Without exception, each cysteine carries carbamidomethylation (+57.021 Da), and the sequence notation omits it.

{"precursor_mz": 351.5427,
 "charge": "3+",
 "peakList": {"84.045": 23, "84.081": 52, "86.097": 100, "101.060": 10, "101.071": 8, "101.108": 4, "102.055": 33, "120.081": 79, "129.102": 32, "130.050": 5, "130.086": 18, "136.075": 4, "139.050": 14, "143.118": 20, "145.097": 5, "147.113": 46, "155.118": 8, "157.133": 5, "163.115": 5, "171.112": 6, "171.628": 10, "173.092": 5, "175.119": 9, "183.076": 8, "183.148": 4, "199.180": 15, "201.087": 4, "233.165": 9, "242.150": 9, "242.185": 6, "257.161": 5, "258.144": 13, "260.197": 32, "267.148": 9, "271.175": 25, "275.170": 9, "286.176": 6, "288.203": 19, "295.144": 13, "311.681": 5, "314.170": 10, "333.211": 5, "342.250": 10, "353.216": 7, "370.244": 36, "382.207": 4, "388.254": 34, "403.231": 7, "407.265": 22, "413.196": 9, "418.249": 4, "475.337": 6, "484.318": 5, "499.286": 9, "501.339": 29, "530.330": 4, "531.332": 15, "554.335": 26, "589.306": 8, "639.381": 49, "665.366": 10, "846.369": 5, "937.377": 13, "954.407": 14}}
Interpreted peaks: L/I immonium (86.10); F immonium (120.08); K-NH3 immonium (84.08); y1 (147.11); b4 (370.24); y1-H2O (129.10); y2 (260.20); y4 (554.34); b3 (271.18); y3 (407.27); y1-NH3 (130.09); a4 (342.25); b5 (499.29); int(AAV) (242.15); b4-NH3 (353.22); y2-H2O (242.19); a1 (101.11)
Peptide: KAAVQ(+0.98)FFLK (prob. 0.95)
PTMs: deamidation on Q5
Molecular formula: C52H81N11O12
Observed mass: 1051.606 Da

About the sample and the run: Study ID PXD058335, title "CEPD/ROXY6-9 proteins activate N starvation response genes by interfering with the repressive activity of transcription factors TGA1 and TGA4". Derived from Arabidopsis thaliana. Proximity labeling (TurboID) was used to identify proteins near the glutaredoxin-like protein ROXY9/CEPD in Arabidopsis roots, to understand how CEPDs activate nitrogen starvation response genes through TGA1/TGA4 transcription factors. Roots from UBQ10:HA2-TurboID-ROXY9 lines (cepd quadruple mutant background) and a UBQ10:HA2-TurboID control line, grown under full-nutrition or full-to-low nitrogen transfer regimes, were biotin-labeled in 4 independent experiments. The sample: strain: Col-0; material: root; treatment: biotin 150 µM, 1 h; extract: streptavidin pull-down of biotinylated proteins. Enzyme: trypsin. Which instrument? Q Exactive HF. The software merged each recognised isotope cluster into one peak at charge 1.